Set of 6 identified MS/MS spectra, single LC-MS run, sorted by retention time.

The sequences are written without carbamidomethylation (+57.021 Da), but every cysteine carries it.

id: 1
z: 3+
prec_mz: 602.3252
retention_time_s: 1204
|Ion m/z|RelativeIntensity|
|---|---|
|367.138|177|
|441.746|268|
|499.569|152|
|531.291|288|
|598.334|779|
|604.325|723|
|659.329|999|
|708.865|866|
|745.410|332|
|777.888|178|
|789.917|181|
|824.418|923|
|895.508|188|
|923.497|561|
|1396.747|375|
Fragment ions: [(441.746, "y7++"), (598.334, "b6"), (604.325, "y10++"), (659.329, "b12++"), (708.865, "b13++"), (745.410, "y6"), (824.418, "b8"), (923.497, "b9")]
Candidate peptides:
1. GGIVRDPEVHQEVLEK (very likely, 90%)
Formula: C78H129N23O26
Precursor mass error: +3.2 ppm

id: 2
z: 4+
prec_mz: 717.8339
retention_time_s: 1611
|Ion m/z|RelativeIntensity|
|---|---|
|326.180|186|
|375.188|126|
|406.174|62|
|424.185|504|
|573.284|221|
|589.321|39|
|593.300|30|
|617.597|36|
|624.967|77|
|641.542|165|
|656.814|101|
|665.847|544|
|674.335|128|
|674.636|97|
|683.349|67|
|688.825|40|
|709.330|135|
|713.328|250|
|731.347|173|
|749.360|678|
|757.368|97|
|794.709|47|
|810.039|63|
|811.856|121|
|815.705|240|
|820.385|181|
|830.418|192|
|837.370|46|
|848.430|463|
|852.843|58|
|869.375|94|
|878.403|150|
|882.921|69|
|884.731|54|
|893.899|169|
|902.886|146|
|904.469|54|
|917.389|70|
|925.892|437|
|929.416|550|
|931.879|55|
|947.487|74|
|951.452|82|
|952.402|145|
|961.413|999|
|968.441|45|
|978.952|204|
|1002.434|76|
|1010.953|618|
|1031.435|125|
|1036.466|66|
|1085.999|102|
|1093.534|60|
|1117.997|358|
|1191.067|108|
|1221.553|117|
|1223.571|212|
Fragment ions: [(375.188, "b7++"), (573.284, "y5"), (617.597, "y15+++"), (674.335, "y6"), (688.825, "y11++"), (713.328, "parent-H2O++++"), (731.347, "b7-H2O"), (749.360, "b7"), (811.856, "y13++"), (815.705, "y21+++"), (830.418, "b8-H2O"), (848.430, "b8"), (893.899, "y15-CH4SO++"), (917.389, "y15-NH3++"), (925.892, "y15++"), (929.416, "y16-CH4SO++"), (947.487, "b9"), (952.402, "y16-H2O++"), (961.413, "y16++"), (968.441, "y8"), (978.952, "y17-CH4SO++"), (1002.434, "y17-NH3++"), (1010.953, "y17++"), (1085.999, "y19-CH4SO++"), (1117.997, "y19++")]
Candidate peptides:
1. HTGQPLDVVANNMDRDHFM(ox)TPEEAK (very likely, 90%)
Formula: C120H186N36O42S2
Precursor mass error: +3.4 ppm

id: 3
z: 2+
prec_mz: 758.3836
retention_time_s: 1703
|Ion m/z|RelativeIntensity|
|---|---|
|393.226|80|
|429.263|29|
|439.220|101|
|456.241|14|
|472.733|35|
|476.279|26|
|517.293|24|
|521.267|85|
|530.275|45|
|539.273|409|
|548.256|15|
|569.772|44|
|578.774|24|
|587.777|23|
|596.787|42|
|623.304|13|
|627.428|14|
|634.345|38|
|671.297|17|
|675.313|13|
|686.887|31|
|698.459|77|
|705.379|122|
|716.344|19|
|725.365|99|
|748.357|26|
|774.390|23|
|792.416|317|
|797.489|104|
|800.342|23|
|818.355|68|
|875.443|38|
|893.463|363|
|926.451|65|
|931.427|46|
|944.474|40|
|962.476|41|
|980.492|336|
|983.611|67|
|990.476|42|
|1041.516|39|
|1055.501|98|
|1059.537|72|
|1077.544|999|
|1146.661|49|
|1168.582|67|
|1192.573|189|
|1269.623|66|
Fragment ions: [(439.220, "b4"), (517.293, "y4"), (530.275, "y10-H2O++"), (539.273, "y10++"), (587.777, "y11-H2O++"), (596.787, "y11++"), (623.304, "b6"), (705.379, "y6"), (792.416, "y7"), (875.443, "y8-H2O"), (893.463, "y8"), (962.476, "y9-H2O"), (980.492, "y9"), (1059.537, "y10-H2O"), (1077.544, "y10"), (1192.573, "y11")]
Candidate peptides:
1. (pyro)-QVIDPSTSTSQEIK (near certain, 99%)
Formula: C64H106N16O26
Precursor mass error: +4.1 ppm

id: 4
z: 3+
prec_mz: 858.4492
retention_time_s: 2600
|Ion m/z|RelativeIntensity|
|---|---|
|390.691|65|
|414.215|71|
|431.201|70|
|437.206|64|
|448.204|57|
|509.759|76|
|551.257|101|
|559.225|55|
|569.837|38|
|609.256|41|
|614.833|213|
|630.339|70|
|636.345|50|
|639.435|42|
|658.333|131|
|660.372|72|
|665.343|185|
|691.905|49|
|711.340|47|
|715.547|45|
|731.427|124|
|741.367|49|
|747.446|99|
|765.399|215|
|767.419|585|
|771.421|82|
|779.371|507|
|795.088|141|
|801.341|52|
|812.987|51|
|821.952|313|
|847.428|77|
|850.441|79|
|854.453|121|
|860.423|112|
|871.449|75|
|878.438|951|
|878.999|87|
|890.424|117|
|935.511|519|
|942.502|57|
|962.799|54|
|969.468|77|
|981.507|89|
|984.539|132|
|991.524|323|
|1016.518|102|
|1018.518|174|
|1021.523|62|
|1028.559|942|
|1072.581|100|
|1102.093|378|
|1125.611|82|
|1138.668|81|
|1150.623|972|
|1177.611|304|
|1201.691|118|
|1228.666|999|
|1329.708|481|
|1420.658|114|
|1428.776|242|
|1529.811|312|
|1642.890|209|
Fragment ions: [(414.215, "internal-WNL"), (437.206, "y8-NH3++"), (509.759, "y9++"), (614.833, "y11++"), (658.333, "internal-PFWNL"), (660.372, "y6"), (665.343, "y12++"), (765.399, "y14++"), (767.419, "y20+++"), (771.421, "internal-PFWNLL"), (821.952, "y15++"), (890.424, "y8"), (935.511, "y17++"), (1018.518, "y9"), (1021.523, "b18++"), (1028.559, "y18++"), (1102.093, "y19++"), (1150.623, "y20++"), (1228.666, "y11"), (1329.708, "y12"), (1428.776, "y13"), (1529.811, "y14"), (1642.890, "y15")]
Candidate peptides:
1. DGTPFWNLLTVTPIKDDQGNTIK (near certain, 99%)
Formula: C116H181N29O37
Precursor mass error: +3.3 ppm

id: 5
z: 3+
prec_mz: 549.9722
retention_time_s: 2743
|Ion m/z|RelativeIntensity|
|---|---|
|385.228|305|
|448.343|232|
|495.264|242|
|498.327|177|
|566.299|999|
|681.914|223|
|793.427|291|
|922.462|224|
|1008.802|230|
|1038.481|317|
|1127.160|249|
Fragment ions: [(495.264, "y4"), (498.327, "b5"), (566.299, "y5"), (793.427, "y7"), (922.462, "y8")]
Candidate peptides:
1. SLLALLDENIANAYK (very likely, 90%)
Formula: C74H122N18O24
Precursor mass error: +4.1 ppm

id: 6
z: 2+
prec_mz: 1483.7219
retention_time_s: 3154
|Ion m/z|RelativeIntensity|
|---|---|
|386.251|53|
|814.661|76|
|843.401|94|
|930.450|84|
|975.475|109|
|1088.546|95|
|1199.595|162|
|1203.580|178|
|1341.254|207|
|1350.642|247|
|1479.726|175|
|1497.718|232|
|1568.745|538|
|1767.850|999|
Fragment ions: [(843.401, "b8"), (975.475, "y8"), (1088.546, "y9"), (1199.595, "b11"), (1203.580, "y10"), (1350.642, "y11"), (1479.726, "y12-H2O"), (1497.718, "y12"), (1568.745, "y13"), (1767.850, "y15")]
Candidate peptides:
1. GVELSELDEQVAQAFFDLENTNQELK (very likely, 90%)
Formula: C129H200N32O48
Precursor mass error: +3.4 ppm
Source protein: Small ribosomal subunit protein eS7z (RPS7A, Q9C514)
Organism: Arabidopsis thaliana

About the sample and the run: The sample was taken from Arabidopsis thaliana. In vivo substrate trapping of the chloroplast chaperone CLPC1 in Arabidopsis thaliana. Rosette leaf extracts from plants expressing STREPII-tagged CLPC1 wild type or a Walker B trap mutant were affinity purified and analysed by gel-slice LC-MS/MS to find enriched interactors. Strep-Tactin XT affinity purification, SDS-PAGE, 6 gel slices per lane, in-gel trypsin digestion, nanoLC C18 100 min gradient, Q Exactive data-dependent MS/MS. Experimental condition: material: rosette leaf, StrepTactin affinity eluate. Protein cleavage by trypsin. The mass spectrometer was Q Exactive.